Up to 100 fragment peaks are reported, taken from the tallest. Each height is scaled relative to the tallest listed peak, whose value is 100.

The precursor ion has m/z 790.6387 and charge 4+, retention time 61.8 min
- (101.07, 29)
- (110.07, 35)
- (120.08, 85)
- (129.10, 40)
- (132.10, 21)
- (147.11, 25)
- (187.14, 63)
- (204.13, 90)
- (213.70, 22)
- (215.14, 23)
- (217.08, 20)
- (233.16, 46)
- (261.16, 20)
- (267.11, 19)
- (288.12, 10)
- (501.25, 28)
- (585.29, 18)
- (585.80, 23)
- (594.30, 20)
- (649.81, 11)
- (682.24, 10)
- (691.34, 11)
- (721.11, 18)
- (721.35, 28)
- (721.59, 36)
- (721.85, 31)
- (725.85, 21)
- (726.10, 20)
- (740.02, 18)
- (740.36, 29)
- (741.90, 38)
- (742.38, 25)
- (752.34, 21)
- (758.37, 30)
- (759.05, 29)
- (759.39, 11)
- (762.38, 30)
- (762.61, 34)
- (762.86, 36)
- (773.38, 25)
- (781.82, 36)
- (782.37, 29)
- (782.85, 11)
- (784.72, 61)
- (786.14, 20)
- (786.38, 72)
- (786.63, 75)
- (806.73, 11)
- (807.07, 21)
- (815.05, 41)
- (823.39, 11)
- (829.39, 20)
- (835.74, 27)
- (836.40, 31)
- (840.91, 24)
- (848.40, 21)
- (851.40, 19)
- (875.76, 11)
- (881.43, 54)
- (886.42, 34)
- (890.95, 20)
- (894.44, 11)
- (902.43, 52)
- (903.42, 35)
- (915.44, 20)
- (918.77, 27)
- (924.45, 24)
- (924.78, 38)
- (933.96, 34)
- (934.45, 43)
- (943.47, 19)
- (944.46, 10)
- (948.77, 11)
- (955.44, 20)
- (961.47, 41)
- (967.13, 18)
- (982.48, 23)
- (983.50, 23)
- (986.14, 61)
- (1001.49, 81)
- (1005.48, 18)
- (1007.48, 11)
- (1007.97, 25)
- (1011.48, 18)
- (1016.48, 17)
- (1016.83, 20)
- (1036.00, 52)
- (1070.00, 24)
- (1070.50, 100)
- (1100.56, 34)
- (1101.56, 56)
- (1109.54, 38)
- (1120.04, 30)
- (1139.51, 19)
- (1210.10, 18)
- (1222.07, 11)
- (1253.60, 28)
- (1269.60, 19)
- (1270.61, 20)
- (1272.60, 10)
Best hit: LFQEHSSIFGFSVSHTTRNPRPGEEDGK 0.99
Modifications: none; Elemental formula: C138H207N41O45; Bond coverage: 14 of 27; Residues the ladder does not order: L1-F2, S12-V13, S14-P20, R21-D26
Labelled peaks:
101.07: Imm-Q
110.07: Imm-H
120.08: Imm-F
129.10: y1-H2O+
147.11: y1+
204.13: y2+
233.16: a2+
261.16: b2+
740.02: y20+++
740.36: b13++
758.37: b20+++
786.14: prec-H2O++++
786.38: prec-NH3++++
786.63: prec-NH3++++ 13C
806.73: y22+++
829.39: b7+
835.74: y23+++
840.91: y15++
881.43: y24+++
894.44: b16-NH3++
924.45: y25+++
933.96: y17++
944.46: b17-H2O++
967.13: y26+++
986.14: b26+++
1007.48: y18++
1036.00: y19++
1109.54: y20++

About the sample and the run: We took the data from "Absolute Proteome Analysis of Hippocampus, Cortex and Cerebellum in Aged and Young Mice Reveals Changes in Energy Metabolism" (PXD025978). Organism(s): Mus musculus. The sample: strain: C57BL/10J; extract: SDS lysate, MED FASP LysC and trypsin digest. Enzyme used for proteolysis: trypsin. The peptide ions were fragmented by HCD; the mass spectrometer was Q Exactive HF.